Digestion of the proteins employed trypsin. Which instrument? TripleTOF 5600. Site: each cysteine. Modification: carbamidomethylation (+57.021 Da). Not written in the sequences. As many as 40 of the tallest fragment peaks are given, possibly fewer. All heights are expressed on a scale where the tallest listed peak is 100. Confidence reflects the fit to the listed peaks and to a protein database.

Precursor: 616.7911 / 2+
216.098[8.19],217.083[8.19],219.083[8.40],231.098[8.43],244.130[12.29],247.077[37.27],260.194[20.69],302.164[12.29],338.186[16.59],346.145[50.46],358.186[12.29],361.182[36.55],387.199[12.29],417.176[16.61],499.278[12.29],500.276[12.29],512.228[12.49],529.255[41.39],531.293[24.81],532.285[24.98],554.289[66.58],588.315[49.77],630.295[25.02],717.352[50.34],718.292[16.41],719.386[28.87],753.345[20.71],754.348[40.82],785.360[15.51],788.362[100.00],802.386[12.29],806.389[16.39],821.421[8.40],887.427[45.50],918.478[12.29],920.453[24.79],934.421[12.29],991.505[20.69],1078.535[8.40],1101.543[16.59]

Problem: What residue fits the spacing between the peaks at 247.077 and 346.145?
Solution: The interval measures 99.068 and matches valine (V), residue mass 99.068.

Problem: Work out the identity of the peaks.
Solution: 529.255 -> y4, 630.295 -> y5, 788.362 -> y7, 887.427 -> y8, 1101.543 -> y10, 247.077 -> b2, 346.145 -> b3, 512.228 -> y4-NH3, 219.083 -> a2

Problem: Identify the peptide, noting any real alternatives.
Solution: MDVVASTPCPR
Reliability: confident
Alternative assignments: n/a

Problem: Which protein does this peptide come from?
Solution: Laminin subunit alpha-4 (GSONMT00071136001, A0A060WBK1), residues 1146 to 1156; it is shared, with other genes numbering 3.

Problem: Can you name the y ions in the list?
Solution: y4, y5, y7, y8 and y10.

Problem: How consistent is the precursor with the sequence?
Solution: Calculation gives m/z 616.7917, hence an error of -1.0 ppm.

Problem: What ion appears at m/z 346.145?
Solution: What appears at m/z 346.145 is b3, namely the first 3 residues (MDV), charge 1+.